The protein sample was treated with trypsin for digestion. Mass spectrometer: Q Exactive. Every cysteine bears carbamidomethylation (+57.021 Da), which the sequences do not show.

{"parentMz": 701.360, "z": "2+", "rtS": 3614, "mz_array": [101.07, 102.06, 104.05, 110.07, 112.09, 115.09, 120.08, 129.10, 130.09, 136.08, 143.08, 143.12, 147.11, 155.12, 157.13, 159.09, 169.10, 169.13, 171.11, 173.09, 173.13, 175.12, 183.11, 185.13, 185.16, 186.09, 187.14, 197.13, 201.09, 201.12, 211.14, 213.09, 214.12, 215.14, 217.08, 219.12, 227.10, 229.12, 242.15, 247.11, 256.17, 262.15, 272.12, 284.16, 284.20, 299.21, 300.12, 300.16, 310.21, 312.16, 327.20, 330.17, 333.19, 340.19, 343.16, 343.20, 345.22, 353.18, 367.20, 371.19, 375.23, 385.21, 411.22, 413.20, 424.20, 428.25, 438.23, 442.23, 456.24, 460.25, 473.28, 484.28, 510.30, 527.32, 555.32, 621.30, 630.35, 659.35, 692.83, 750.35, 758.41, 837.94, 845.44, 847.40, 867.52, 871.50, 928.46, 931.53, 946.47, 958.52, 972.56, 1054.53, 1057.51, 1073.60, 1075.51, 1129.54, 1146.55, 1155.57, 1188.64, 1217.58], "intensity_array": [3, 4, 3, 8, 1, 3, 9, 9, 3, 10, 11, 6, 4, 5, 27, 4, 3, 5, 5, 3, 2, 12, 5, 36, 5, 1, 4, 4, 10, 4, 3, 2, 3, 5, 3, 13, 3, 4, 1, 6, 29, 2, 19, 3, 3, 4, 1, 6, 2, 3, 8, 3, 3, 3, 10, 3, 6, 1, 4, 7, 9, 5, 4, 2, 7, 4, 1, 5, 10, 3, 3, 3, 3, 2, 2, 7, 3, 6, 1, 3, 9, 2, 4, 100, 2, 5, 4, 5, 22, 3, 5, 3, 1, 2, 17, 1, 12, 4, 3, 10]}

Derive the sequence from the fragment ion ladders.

For precursor m/z 701.360 and charge 2+: neutral mass 1400.705 Da.

Beginning at water plus a proton (19.018), read the y ions from the C-terminus:
y1 175.12: +156.10 = R
y2 262.15: +87.03 = S
y3 375.23: +113.08 = L/I
y5 621.30: +246.07 = maybe D + M; order not shown
y6 750.35: +129.05 = E
y7 847.40: +97.05 = P
y8 946.47: +99.07 = V
y9 1075.51: +129.04 = E
y10 1146.55: +71.04 = A
y11 1217.58: +71.03 = A
Delta mass, final y ion to intact peptide (MH+): 184.13 = maybe A + L/I; order not shown

b ions read from the N-terminal end; the starting point is a proton (1.007):
b2 185.13: +184.12 = maybe A + L/I; order not shown
b3 256.17: +71.04 = A
b4 327.20: +71.03 = A
b5 456.24: +129.04 = E
b6 555.32: +99.08 = V

Combined: [184.12]AAEVPE[246.07]LSR. These steps give only the mass of each gap. L is written for L/I.

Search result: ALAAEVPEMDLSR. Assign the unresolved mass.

184.12 Da is AL, whose residues add up to 184.121.
246.07 Da is MD, whose residues add up to 246.067.
The whole peptide comes to 1400.697 Da, against 1400.705 measured.

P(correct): 90%
Assigned peaks:
y7 847.40
b2 185.13
b3 256.17
a2 157.13
y8 946.47
int AAE 272.12
y9 1075.51
y1 175.12
y10 1146.55
int AA 143.08
int AE 201.09
y11 1217.58
b5 456.24
y3 375.23
b4 327.20
y5 621.30
y7(2+) 424.20
int AAEV 371.19
int AEV 300.16
int LS-H2O 183.11
int LAAE 385.21
int VP-CO 169.13
a5 428.25
y8-H2O 928.46
int LS 201.12
E immonium 102.06
int VP 197.13
a4 299.21
int EV 229.12
int AE-CO 173.09
int AA-CO 115.09
int PE 227.10
M immonium 104.05
y6 750.35
int LS-CO 173.13
b6 555.32
a6 527.32
y2 262.15
R-NH3 immonium 112.09
b5-H2O 438.23
y9-H2O 1057.51